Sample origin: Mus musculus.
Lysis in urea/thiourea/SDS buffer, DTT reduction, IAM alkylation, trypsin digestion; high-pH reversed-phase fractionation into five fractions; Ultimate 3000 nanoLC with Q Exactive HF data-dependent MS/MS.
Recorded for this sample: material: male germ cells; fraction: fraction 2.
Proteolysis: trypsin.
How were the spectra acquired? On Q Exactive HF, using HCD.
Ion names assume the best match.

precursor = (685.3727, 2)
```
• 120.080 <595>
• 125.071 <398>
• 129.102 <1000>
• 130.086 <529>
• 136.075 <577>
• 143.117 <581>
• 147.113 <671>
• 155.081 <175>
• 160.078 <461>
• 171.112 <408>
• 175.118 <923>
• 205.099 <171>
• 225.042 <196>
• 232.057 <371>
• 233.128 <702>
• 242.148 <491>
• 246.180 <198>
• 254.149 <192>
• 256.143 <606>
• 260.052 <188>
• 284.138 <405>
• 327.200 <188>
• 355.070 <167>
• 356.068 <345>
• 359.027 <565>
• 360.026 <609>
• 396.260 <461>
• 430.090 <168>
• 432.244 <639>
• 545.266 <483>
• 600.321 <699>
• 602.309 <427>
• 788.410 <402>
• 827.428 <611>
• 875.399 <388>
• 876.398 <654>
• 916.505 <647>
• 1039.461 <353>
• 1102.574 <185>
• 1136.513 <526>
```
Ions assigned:
129.102 y1-H2O
600.321 y10^2+
147.113 y1
916.505 y8
143.117 a2
130.086 y1-NH3
171.112 b2
788.410 y7
246.180 y2
327.200 int(QVV)
1102.574 y9
Possible peptides:
- GIPWKDEAQVVK (prob. 0.99)
Formula: C63H100N16O18 | Precursor error: -6.8 ppm | Share of listed intensity explained: 30% | Organism: Mus musculus